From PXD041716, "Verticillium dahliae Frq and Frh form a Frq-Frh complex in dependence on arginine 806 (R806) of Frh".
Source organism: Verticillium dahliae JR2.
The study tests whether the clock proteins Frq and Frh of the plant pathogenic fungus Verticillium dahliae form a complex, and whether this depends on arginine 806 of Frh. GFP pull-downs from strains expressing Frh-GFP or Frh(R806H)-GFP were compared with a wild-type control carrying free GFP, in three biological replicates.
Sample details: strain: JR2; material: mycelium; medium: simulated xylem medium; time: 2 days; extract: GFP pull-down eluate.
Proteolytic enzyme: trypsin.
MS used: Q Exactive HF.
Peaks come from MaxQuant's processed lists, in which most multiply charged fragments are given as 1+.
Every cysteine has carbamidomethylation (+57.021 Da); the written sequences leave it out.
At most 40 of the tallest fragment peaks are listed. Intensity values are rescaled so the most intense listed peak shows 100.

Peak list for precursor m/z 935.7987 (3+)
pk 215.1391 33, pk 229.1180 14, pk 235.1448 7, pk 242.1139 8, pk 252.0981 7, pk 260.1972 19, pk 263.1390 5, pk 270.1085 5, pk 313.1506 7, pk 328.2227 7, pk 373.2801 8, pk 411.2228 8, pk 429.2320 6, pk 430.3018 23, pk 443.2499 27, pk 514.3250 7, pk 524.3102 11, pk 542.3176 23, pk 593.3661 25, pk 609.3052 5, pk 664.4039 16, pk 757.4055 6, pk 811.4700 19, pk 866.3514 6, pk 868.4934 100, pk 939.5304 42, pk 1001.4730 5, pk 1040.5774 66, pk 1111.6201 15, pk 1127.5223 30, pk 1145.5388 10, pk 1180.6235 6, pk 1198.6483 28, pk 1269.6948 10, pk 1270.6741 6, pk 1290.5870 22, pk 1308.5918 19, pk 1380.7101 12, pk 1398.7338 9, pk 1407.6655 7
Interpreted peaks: y2 (260.1972) | y3 (373.2801) | y4 (430.3018) | y5 (593.3661) | y6 (664.4039) | y7 (811.4700) | y8 (868.4934) | y9 (939.5304) | y10 (1040.5774) | y11 (1111.6201) | y12 (1198.6483) | y13 (1269.6948) | y14 (1398.7338) | b2 (215.1391) | b3 (328.2227) | b4 (443.2499) | b5 (542.3176) | b7 (757.4055) | b9 (1001.4730) | b11 (1145.5388) | b12 (1308.5918) | b13 (1407.6655) | y12-H2O (1180.6235) | y14-H2O (1380.7101) | b5-H2O (524.3102) | b11-H2O (1127.5223) | b12-H2O (1290.5870) | a5 (514.3250) | int LD (229.1180) | int YV-CO (235.1448) | int YV (263.1390)
Peptide: TLLDVSQDEGSYVEASATAGFAYGILK
Conf.: secure
Modifications: none
Molecular formula: C125H193N29O44
Bonds covered: 21 of 26
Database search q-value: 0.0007
From protein: Glycosyl hydrolase family 88 (BJF96_g5339, A0A2J8CZY3)
Residues: 271-297
Taxon: Verticillium dahliae
Order taken from the database: T1-L2, S6-Q7, D8-E9, G10-S11, L26-K27